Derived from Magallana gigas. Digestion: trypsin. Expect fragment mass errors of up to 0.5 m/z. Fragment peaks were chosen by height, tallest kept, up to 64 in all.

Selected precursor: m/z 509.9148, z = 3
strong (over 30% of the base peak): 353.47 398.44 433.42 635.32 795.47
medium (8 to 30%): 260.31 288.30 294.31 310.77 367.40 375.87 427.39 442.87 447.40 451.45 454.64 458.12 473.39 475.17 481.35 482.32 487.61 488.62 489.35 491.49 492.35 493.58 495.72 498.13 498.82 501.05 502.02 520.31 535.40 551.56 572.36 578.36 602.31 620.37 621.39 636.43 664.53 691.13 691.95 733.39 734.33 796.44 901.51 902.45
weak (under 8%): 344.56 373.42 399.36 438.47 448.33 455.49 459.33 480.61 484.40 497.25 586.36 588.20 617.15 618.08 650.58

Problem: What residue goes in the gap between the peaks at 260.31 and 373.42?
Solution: The spacing comes out at 113.11. That corresponds to leucine or isoleucine (L/I), residue mass 113.08.

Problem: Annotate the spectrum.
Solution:
mz,ion
260.31,y2 +LK
373.42,y3 +I
520.31,y4 +F
635.32,y5 +D
795.47,y6 +C(+57.02)
398.44,y6^2+
691.13,y11^2+
620.37,b5
310.77,b5^2+
733.39,b6 +I
367.40,b6^2+
447.40,b7^2+ +C(+57.02)
578.36,b9^2+ +DF
602.31,b5-H2O
438.47,b7-H2O^2+
621.39,b5 isotope
636.43,y5 isotope
734.33,b6 isotope
796.44,y6 isotope

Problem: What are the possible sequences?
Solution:
#1 FGHYDIC(+57.02)DFILK - confident

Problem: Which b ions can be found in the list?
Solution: b5, b6, b7 and b9.

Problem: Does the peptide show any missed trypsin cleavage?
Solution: Zero.

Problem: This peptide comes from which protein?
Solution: COR domain-containing protein (A0A8W8MKG7), residues 726 to 737; number of other genes with the same peptide: 1.